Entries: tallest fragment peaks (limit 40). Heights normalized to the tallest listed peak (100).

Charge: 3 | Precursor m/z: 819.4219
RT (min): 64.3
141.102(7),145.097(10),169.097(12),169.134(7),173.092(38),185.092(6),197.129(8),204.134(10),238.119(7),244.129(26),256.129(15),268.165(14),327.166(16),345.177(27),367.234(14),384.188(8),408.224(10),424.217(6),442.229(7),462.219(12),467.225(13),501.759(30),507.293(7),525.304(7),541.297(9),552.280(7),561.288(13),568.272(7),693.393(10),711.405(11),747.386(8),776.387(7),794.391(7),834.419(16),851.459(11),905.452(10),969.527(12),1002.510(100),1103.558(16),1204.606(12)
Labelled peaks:
y2+: 204.134
y4+: 462.219
y5+: 561.288
y7+: 747.386
y8+: 834.419
y9+: 905.452
y10+: 1002.510
y10++: 501.759
y11+: 1103.558
y11++: 552.280
y12+: 1204.606
y17++: 794.391
b2+: 173.092
b3+: 244.129
b4+: 345.177
b5+: 442.229
b6+: 541.297
b8+: 711.405
b4-H2O+: 327.166
b5-H2O+: 424.217
b8-H2O+: 693.393
b10-H2O+: 851.459
a2+: 145.097
int(AP-CO): 141.102
int(AP): 169.097
int(PV-CO): 169.134
int(PV): 197.129
int(SAP-H2O): 238.119
int(SAP): 256.129
int(PVA): 268.165
int(PVAV): 367.234
int(PASGA): 384.188
int(PVAVSA): 525.304
Peptide: TAATPVAVSAPASGATTPASSVVEEGK - 99%
Monoisotopic mass: 2455.2442 Da; Matched intensity: 89%; Backbone bonds with an ion: 16 of 26; Organism: Phaffia rhodozyma; Order not fixed by the main ion series: T1-A2, A7-V8, S9-A10, P11-A15, S21-V22, G26-K27

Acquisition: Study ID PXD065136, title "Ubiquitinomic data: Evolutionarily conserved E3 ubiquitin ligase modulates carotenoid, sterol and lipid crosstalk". The sample under study is from Phaffia rhodozyma. The enzyme used for digestion was trypsin. Instrument: Q Exactive HF-X; fragmentation: HCD.